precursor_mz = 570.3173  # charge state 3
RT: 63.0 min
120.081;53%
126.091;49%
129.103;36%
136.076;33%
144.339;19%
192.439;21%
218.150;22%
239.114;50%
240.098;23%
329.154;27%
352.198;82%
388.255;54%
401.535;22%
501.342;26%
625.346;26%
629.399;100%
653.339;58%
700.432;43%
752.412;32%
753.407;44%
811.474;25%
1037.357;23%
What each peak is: 120.081 is imm F, 126.091 is imm K(ac)-NH3, 129.103 is y1-H2O, 218.150 is y2, 239.114 is b2, 352.198 is b3, 388.255 is y3, 501.342 is y4, 625.346 is a6, 629.399 is y6, 653.339 is b6, 700.432 is y7, 752.412 is b7, 811.474 is y8-NH3
Rank 1: THLPGFVEQAGALK[Acetyl]AK (99%)
PTMs: acetylation on K14 | Mass error: -0.4 ppm | Share of listed intensity explained: 76% | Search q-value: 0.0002 | Neutral mass: 1707.930 Da | Residues the ladder does not order: T1-H2, P4-F6, E8-Q9, G11-A12, A15-K16

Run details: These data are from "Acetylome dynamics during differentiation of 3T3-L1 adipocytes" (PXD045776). The biological material was derived from Mus musculus. Sample details: strain: 3T3-L1; material: differentiating adipocyte cells; extract: acetyl-lysine peptide immunoaffinity enrichment. Protein cleavage by trypsin. Spectra from Q Exactive HF.